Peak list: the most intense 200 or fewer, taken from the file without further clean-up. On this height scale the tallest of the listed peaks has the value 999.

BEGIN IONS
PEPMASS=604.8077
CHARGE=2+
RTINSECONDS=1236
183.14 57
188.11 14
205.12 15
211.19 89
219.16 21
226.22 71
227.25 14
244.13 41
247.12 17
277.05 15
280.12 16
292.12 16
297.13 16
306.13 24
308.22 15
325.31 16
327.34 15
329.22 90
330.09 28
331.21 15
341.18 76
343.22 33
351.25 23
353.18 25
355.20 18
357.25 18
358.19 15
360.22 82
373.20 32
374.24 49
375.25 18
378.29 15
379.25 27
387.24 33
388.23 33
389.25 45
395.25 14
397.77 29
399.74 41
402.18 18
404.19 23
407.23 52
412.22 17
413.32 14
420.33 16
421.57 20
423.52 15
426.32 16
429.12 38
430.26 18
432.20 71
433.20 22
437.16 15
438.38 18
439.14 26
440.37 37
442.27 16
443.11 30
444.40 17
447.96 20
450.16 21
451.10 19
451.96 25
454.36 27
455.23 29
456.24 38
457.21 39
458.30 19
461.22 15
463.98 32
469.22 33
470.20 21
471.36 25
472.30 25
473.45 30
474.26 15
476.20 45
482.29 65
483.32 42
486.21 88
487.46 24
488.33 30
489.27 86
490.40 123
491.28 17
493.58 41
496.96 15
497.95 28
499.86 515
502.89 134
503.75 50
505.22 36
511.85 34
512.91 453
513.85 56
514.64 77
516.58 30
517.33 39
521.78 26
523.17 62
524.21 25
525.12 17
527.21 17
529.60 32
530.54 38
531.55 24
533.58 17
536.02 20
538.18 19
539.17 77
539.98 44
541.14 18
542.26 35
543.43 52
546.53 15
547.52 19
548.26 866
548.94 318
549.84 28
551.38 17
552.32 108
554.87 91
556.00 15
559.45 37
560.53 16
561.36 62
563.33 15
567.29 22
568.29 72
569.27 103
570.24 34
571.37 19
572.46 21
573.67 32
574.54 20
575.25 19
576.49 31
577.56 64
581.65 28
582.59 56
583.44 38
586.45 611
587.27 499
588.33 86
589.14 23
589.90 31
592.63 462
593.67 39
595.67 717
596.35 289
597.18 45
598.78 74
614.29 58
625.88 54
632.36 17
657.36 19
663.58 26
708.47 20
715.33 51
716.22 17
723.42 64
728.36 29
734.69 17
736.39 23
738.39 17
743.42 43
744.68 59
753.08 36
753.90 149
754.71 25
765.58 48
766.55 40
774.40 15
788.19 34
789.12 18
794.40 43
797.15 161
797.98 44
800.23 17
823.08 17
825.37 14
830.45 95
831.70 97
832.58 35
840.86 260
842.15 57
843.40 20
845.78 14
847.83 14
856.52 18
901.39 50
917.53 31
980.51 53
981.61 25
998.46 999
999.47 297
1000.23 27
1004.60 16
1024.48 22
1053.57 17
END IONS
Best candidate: LPPASEKHGSW (99%)
Calculated mass: 1207.5986 Da
Precursor mass error: +1.9 ppm
Matched intensity: 32%
Bond coverage: 7 of 10
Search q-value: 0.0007
Peak annotations:
m/z 486.21: y4
m/z 743.42: y6
m/z 830.45: y7
m/z 998.46: y9
m/z 499.86: y9(2+)
m/z 548.26: y10(2+)
m/z 211.19: b2
m/z 379.25: b4
m/z 723.42: b7
m/z 917.53: b9
m/z 502.89: b10(2+)
m/z 980.51: y9-18
m/z 183.14: a2
m/z 351.25: a4
m/z 595.67: precursor-18(2+)
m/z 981.61: y9-18 M+1
m/z 999.47: y9 M+1

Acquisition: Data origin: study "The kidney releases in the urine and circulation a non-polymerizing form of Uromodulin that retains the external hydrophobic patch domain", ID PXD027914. The sample originates from Homo sapiens. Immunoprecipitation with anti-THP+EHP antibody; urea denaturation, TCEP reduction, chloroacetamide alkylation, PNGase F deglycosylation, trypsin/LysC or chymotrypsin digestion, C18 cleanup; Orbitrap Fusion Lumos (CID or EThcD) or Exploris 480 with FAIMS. Sample conditions: method: Orbitrap Fusion Lumos, chymotrypsin digest, CID. Digestion enzyme: chymotrypsin. Precursors were fragmented using CID. MS2 resolution: low (0.5 m/z tolerance).